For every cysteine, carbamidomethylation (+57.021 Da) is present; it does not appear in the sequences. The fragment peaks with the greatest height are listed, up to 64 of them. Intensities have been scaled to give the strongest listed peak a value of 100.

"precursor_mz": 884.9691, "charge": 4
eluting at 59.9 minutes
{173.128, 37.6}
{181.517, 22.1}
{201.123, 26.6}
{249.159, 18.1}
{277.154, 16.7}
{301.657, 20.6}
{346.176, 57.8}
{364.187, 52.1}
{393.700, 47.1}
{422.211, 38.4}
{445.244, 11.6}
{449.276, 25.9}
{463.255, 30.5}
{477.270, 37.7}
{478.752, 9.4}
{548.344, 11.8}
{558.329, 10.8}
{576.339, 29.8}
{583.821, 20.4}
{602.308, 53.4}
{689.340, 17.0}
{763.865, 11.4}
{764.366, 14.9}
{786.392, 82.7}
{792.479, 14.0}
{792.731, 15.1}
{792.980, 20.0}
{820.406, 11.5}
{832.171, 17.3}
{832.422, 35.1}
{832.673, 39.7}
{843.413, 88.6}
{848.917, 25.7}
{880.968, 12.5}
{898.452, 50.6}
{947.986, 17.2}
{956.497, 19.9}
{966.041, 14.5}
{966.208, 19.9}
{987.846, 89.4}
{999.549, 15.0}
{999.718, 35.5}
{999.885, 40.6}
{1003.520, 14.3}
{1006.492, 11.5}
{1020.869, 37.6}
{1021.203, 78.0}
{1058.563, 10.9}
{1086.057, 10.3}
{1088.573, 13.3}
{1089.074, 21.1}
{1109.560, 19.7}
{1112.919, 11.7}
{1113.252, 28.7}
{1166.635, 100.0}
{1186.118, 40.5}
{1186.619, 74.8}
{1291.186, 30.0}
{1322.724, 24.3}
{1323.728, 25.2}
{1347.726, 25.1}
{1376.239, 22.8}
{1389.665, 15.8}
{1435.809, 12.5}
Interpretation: LSYIVPGNVHDEEVELAVHLGVPLLGPSPAVCR
Probability: 0.90
Monoisotopic mass: 3535.8497 Da; Mass error: -0.7 ppm; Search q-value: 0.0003; Taxon: Chlamydomonas reinhardtii; Observed mass: 3535.847 Da
Peak annotations: 602.308 is y5, 301.657 is y5++, 689.340 is y6, 786.392 is y7, 393.700 is y7++, 843.413 is y8, 422.211 is y8++, 956.497 is y9, 478.752 is y9++, 1166.635 is y11, 583.821 is y11++, 1322.724 is y13, 1435.809 is y14, 987.846 is y28+++, 1020.869 is y29+++, 1058.563 is y30+++, 1112.919 is y31+++, 201.123 is b2, 364.187 is b3, 477.270 is b4, 576.339 is b5, 1186.118 is b22++, 1291.186 is b24++, 1347.726 is b25++, 1376.239 is b26++, 346.176 is b3-H2O, 558.329 is b5-H2O, 173.128 is a2, 449.276 is a4, 548.344 is a5, 249.159 is int(YI-CO), 277.154 is int(YI), 463.255 is int(SYIV), 1021.203 is y29+++ isotope, 1113.252 is y31+++ isotope, 1186.619 is b22++ isotope, 1323.728 is y13 isotope

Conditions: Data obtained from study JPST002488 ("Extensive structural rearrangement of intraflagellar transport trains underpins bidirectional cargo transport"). Origin (species): Chlamydomonas reinhardtii. Deciliated cilia cross-linked in situ with 1 mM DSSO, acetone precipitated, reduced, alkylated, digested with trypsin/LysC, C18 desalted, fractionated by Superdex 30 size exclusion chromatography; Orbitrap Eclipse LC-MS with FAIMS at several compensation voltages. Experimental condition: strain: CC-4422 (dhc1b-3, mt+); genotype: dhc1b-3 temperature-sensitive dynein-2 heavy chain mutant; material: cilia; treatment: 34 °C for 10 hours, in situ DSSO cross-linking; medium: Tris-acetate-phosphate (TAP); extract: DSSO cross-linked peptides, size exclusion chromatography fraction; fraction: SEC B2. The proteins were cleaved with trypsin. The peptides were measured on Orbitrap Eclipse.